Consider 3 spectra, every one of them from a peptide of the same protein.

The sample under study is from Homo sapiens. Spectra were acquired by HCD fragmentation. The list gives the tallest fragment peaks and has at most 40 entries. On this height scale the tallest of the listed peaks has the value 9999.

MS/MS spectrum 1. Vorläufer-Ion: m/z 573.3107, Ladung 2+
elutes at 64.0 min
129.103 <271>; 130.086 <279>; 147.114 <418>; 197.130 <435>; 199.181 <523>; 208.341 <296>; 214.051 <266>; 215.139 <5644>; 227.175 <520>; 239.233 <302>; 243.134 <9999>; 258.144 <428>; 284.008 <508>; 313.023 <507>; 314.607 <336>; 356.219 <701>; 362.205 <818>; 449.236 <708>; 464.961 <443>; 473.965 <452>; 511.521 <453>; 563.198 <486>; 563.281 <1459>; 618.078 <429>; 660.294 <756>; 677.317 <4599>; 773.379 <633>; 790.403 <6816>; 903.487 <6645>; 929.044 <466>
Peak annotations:
| m/z | ion |
|---|---|
| 129.103 | y(1)-H2O |
| 130.086 | y(1)-NH3 |
| 147.114 | y(1) |
| 199.181 | internal IL-CO |
| 215.139 | a(2) |
| 227.175 | internal IL |
| 243.134 | b(2) |
| 258.144 | y(2)-NH3 |
| 356.219 | b(3) |
| 362.205 | y(3) |
| 449.236 | y(4) |
| 563.281 | y(5) |
| 660.294 | y(6)-NH3 |
| 677.317 | y(6) |
| 773.379 | y(7)-NH3 |
| 790.403 | y(7) |
| 903.487 | y(8) |
Call: LEILNNSSQK
P(correct): 99%

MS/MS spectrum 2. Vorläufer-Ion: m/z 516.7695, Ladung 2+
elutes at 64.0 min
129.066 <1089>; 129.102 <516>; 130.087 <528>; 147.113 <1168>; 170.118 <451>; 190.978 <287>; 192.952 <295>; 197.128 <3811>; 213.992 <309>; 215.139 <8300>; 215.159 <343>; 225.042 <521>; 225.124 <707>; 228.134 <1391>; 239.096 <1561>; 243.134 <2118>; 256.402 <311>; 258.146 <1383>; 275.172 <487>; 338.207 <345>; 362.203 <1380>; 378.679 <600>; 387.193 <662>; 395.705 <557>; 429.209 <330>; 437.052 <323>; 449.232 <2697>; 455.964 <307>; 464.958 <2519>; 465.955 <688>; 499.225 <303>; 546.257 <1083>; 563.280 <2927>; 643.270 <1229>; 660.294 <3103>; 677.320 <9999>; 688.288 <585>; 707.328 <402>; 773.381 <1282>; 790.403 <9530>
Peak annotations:
| m/z | ion |
|---|---|
| 129.102 | y(1)-H2O |
| 130.087 | y(1)-NH3 |
| 147.113 | y(1) |
| 215.139 | a(2) |
| 225.124 | y(4)^2 |
| 228.134 | internal LN |
| 243.134 | b(2) |
| 258.146 | y(2)-NH3 |
| 275.172 | y(2) |
| 338.207 | b(3)-H2O |
| 362.203 | y(3) |
| 387.193 | y(7)-NH3^2 |
| 395.705 | y(7)^2 |
| 429.209 | internal LNNS |
| 449.232 | y(4) |
| 546.257 | y(5)-NH3 |
| 563.280 | y(5) |
| 660.294 | y(6)-NH3 |
| 677.320 | y(6) |
| 773.381 | y(7)-NH3 |
| 790.403 | y(7) |
Call: EILNNSSQK
P(correct): 99%

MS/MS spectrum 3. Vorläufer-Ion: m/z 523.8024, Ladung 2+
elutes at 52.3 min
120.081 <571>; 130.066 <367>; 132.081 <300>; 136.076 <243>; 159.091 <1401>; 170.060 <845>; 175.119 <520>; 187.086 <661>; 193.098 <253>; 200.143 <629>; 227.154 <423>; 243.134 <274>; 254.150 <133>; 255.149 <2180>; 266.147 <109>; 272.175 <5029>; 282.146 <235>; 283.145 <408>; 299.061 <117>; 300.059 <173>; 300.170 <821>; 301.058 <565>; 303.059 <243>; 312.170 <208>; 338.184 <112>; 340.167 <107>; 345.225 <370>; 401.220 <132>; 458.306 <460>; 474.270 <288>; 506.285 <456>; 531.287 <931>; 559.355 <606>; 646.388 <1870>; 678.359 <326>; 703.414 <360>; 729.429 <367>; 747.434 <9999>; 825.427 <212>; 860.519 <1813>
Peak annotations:
| m/z | ion |
|---|---|
| 159.091 | imm. W |
| 175.119 | y(1) |
| 272.175 | a(2) |
| 300.170 | b(2) |
| 345.225 | y(3) |
| 401.220 | b(3) |
| 458.306 | y(4) |
| 559.355 | y(5) |
| 646.388 | y(6) |
| 729.429 | y(7)-H2O |
| 747.434 | y(7) |
| 860.519 | y(8) |
Call: WITSTIAVR
P(correct): 99%

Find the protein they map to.
Clarin-3 (CLRN3, Q8NCR9).

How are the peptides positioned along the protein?
WITSTIAVR (33-41), LEILNNSSQK (78-87), EILNNSSQK (79-87).

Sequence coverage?
Coverage = 19/226 residues = 8%.